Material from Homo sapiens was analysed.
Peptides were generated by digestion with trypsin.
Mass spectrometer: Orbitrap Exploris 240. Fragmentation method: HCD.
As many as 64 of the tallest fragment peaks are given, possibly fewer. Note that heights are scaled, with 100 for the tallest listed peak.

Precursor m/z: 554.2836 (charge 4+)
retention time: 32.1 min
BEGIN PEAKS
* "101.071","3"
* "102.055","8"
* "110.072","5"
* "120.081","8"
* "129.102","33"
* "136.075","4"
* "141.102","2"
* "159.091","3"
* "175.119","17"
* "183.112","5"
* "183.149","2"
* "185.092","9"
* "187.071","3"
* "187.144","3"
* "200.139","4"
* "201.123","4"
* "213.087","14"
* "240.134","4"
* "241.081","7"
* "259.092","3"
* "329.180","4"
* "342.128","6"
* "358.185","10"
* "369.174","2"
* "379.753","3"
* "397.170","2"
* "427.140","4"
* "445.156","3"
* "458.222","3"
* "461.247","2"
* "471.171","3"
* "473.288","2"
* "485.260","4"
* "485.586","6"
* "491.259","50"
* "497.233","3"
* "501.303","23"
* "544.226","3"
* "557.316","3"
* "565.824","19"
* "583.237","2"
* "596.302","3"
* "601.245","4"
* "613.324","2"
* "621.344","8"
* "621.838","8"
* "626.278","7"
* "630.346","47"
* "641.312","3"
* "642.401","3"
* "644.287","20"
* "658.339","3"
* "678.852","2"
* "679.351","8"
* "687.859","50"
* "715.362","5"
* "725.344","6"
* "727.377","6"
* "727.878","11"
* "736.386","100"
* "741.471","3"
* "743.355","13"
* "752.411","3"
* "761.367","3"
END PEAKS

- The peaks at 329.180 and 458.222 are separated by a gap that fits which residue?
  Observed 129.042, residue mass 129.043, matched to glutamate (E).

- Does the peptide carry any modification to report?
  No, nothing to report.

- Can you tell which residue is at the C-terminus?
  Arginine, i.e. R.

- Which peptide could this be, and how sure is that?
  AKEEEGVPDEEGWVKVTRR (confidence 0.98)

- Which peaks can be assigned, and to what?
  {"102.06": "imm E", "159.09": "imm W", "175.12": "y1", "183.11": "b2-NH3", "185.09": "int. PD-CO", "187.07": "int. EG", "200.14": "b2", "201.12": "int. VT", "213.09": "int. PD", "241.08": "int. EE-H2O", "259.09": "int. EE", "329.18": "b3", "342.13": "int. PDE", "369.17": "int. GVPD", "379.75": "y6++", "445.16": "int. EEEG", "458.22": "b4", "471.17": "int. PDEE", "491.26": "y12+++", "501.30": "y8++", "557.32": "y9-NH3++", "565.82": "y9++", "621.34": "y10-H2O++", "621.84": "y10-NH3++", "626.28": "b6-H2O", "630.35": "y10++", "642.40": "y5-NH3", "644.29": "b6", "678.85": "y11-H2O++", "679.35": "y11-NH3++", "687.86": "y11++", "715.36": "a7", "725.34": "b7-H2O", "727.38": "y12-H2O++", "727.88": "y12-NH3++", "736.39": "y12++", "741.47": "y6-NH3", "743.36": "b7"}